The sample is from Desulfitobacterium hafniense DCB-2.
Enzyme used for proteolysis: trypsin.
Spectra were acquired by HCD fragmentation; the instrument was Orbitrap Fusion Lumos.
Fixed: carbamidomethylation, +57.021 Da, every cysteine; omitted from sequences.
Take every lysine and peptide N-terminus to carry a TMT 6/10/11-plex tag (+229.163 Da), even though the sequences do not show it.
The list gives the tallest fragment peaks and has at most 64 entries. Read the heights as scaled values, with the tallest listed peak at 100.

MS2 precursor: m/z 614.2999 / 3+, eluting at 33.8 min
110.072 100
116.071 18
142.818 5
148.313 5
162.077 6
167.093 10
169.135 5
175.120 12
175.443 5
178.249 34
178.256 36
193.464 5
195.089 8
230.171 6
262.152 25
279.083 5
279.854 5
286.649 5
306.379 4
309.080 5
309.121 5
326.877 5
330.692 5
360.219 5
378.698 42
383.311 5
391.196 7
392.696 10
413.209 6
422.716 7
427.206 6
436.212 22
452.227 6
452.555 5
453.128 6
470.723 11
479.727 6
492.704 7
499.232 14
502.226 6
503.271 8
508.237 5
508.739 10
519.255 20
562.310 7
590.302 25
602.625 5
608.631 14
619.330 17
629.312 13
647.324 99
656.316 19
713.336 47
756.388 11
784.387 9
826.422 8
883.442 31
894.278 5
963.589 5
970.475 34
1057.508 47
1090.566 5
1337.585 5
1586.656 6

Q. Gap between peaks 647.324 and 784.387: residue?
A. The peaks are 137.063 apart, matching histidine (H) with residue mass 137.059.

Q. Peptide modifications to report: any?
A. No, there is none to report.

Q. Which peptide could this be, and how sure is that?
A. ESGSGHSSGLGHQESR
P(correct): 0.99
Could also be: n/a

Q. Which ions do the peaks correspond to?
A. 110.072 imm. H; 167.093 int. GH-CO; 175.120 y1; 195.089 int. GH; 230.171 cleaved tag; 262.152 y2; 391.196 y3; 392.696 b6++; 427.206 b7-H2O++; 436.212 b7++; 470.723 b8-H2O++; 479.727 b8++; 499.232 b9-H2O++; 502.226 y4-NH3; 503.271 b3; 508.237 b9++; 519.255 y4; 562.310 a4; 590.302 b4; 619.330 a5; 629.312 b5-H2O; 647.324 b5; 656.316 y5; 713.336 y6; 756.388 a6; 784.387 b6; 826.422 y7; 883.442 y8; 970.475 y9; 1057.508 y10

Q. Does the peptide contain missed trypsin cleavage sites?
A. No missed sites.